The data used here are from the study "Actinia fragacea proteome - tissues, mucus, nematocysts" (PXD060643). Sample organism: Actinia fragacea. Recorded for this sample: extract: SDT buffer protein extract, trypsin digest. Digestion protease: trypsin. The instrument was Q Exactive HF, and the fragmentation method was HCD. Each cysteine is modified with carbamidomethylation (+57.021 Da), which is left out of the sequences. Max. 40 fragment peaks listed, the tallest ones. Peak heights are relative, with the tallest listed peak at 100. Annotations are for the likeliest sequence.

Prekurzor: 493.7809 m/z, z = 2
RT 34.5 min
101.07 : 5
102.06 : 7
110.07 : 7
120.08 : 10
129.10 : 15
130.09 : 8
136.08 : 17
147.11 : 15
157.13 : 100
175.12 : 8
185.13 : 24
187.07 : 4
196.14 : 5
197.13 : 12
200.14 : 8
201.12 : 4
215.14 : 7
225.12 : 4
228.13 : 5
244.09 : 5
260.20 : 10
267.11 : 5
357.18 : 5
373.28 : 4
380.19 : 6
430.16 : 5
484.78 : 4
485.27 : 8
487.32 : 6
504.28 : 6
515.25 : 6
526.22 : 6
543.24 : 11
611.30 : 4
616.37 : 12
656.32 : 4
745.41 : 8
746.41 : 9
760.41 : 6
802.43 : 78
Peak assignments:
102.06: E immonium
129.10: y1-H2O
130.09: y1-NH3
147.11: y1
157.13: a2
185.13: b2
187.07: internal GE
200.14: internal NL-CO
228.13: internal NL
244.09: internal EN
260.20: y2
357.18: internal ENL
373.28: y3
430.16: internal GEEN
484.78: p-H2O(2+)
487.32: y4
616.37: y5
745.41: y6
802.43: y7
Shortlist:
* ALGEENLLK, 0.99
Chemical formula: C43H75N11O15
Monoisotopic mass: 985.5444 Da
Mass error: +2.9 ppm
Share of listed intensity explained: 68%
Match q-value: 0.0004
Protein match: Myosin-9-like (LOC116295300, A0A6P8I228)
Precursor neutral mass: 985.547 Da
Residues the ladder does not order: A1-L2